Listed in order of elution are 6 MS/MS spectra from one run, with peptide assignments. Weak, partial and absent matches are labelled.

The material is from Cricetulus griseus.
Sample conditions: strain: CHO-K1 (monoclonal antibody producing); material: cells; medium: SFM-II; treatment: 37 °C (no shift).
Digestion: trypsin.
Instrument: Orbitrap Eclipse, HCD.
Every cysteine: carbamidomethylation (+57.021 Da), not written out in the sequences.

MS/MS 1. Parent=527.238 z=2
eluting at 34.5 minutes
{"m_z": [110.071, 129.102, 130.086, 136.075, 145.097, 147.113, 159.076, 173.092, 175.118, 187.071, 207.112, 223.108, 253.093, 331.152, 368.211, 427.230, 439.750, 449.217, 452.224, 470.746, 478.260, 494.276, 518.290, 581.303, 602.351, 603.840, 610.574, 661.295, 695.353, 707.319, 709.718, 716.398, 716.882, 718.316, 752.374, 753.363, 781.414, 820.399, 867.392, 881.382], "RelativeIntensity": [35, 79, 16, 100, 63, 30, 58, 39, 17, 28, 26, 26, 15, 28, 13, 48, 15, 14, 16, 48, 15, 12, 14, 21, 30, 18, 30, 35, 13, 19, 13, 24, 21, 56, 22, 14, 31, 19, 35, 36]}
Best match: not identified

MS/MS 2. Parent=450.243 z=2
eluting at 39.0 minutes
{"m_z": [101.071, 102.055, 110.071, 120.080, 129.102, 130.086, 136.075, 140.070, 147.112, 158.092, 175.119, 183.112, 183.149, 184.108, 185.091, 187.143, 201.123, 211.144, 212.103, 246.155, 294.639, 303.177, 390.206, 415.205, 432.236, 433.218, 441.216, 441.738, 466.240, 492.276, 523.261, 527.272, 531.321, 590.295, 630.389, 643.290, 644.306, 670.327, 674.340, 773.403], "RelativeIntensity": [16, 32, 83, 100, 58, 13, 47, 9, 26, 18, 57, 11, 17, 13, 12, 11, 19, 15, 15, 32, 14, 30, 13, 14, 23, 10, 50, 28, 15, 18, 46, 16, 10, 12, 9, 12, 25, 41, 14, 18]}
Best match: TAGNPRGAR
Confidence: 0.55
Other contenders: KLMHSQR, probability 0.10
The evidence is split between these peptides.
Peak identities under the best match:
ion	m/z
y1-NH3	158.09
y1	175.12
b3-H2O	212.10
y2	246.16
y3	303.18
b5	441.22
prec-NH3^2+	441.74

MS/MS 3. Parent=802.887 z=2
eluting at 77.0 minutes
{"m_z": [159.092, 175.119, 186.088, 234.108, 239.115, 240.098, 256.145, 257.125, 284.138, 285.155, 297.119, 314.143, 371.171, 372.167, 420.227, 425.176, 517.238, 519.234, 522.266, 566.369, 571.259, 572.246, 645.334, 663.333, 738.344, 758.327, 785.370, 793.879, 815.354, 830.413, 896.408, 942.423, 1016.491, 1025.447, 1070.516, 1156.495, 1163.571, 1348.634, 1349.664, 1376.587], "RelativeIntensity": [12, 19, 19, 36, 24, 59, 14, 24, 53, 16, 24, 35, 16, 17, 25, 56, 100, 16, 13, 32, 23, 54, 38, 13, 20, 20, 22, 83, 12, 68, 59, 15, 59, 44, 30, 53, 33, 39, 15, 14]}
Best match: unidentified

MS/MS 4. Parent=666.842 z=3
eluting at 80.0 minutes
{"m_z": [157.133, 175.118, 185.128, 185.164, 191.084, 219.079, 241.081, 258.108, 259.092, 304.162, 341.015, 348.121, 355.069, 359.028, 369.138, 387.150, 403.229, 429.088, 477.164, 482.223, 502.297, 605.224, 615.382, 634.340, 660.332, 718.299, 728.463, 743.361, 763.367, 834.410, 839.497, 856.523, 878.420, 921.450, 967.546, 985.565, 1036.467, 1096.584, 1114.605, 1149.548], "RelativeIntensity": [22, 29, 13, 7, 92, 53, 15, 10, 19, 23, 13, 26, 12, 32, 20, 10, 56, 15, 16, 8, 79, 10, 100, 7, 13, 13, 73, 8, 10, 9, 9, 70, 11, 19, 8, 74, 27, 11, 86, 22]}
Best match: unassigned
Several fragments fit a peptide of similar m/z: SMEEQLLVVER (2+), giving y1 175.12, b2 219.08, y2 304.16, b3 348.12, y3 403.23, b4 477.16, y4 502.30, b5 605.22, y5 615.38, y6 728.46, y7 856.52, y8 985.57, y9 1114.61

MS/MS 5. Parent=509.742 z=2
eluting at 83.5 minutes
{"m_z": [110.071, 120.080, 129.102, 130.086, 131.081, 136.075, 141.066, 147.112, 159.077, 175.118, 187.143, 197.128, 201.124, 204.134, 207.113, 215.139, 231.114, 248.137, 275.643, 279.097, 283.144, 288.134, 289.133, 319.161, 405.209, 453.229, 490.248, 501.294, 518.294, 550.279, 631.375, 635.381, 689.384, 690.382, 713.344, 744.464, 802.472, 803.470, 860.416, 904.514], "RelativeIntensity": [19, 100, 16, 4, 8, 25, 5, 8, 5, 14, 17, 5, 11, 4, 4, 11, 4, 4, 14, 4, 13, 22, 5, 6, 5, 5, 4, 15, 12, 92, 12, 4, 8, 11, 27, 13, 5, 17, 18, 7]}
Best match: unidentified

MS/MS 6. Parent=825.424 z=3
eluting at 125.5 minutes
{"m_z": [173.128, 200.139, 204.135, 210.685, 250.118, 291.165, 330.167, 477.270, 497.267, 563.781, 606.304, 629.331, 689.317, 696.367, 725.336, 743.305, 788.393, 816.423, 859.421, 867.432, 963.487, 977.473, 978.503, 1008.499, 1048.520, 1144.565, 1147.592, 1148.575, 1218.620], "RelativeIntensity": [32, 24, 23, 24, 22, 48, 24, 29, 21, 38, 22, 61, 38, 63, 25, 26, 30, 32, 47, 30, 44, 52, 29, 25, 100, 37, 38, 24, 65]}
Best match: not identified